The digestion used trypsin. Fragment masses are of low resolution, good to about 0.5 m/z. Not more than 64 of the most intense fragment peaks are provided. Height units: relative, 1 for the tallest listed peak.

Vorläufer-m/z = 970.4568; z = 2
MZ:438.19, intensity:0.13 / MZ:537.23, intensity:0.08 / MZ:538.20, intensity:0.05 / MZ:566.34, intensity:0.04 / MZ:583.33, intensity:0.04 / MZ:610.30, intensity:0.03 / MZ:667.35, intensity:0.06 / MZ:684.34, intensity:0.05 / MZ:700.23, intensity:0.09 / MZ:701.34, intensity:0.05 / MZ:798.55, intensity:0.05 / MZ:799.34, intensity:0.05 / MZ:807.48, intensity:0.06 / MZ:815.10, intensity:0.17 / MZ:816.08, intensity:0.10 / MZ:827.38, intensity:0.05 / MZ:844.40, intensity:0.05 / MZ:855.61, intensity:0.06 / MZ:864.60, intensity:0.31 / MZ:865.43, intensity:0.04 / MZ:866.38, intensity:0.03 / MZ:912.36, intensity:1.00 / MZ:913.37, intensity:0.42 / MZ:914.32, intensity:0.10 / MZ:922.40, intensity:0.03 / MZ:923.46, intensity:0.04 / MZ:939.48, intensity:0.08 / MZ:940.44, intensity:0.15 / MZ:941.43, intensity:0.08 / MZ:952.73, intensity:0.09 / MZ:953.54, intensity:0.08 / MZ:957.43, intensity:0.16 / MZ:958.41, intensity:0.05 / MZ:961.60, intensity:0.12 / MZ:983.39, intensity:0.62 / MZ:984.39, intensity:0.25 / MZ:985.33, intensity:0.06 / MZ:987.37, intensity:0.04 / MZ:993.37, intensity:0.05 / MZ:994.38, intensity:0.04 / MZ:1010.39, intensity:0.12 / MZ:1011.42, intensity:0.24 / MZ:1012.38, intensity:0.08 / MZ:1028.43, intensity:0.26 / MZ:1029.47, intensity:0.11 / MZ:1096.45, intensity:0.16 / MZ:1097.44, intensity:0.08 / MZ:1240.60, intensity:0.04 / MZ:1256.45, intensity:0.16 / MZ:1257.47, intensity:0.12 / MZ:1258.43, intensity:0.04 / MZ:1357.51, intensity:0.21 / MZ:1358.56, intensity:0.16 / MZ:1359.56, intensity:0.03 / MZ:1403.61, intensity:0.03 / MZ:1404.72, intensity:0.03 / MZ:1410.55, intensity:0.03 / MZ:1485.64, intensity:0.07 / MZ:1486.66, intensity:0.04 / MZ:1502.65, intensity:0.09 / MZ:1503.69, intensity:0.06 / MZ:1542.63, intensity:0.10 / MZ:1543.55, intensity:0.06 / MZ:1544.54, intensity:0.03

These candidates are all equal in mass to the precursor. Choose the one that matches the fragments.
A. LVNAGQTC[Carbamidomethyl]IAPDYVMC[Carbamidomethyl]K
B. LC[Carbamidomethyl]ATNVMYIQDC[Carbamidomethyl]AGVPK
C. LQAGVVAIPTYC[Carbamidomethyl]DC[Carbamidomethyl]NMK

Answer: A (LVNAGQTC[Carbamidomethyl]IAPDYVMC[Carbamidomethyl]K).

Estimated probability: 99%
Ions assigned: 912.36 = y7, 983.39 = y8, 913.37 = y7 isotope, 864.60 = y15²⁺, 1028.43 = b10, 984.39 = y8 isotope, 1011.42 = b10-NH3, 1357.51 = y11, 1256.45 = y10, 1358.56 = y11 isotope, 1096.45 = y9, 957.43 = b9, 940.44 = b9-NH3, 438.19 = b5-NH3 or y3, 1010.39 = b10-H2O, 961.60 = prec-H2O²⁺, 1257.47 = y10 isotope, 1029.47 = b10 isotope, 1542.63 = y13, 700.23 = y5, 1502.65 = b14, 1097.44 = y9 isotope, 939.48 = b9-H2O, 941.43 = b9-NH3 isotope, 537.23 = y4, 1012.38 = b10-NH3 isotope, 667.35 = b7-NH3, 1543.55 = y13 isotope, 807.48 = y14²⁺, 1503.69 = b14 isotope, 827.38 = b8-NH3, 958.41 = b9 isotope, 844.40 = b8, 684.34 = b7, 701.34 = y5 isotope, 583.33 = b6, 566.34 = b6-NH3, 1240.60 = b12, 1404.72 = b13 isotope, 1403.61 = b13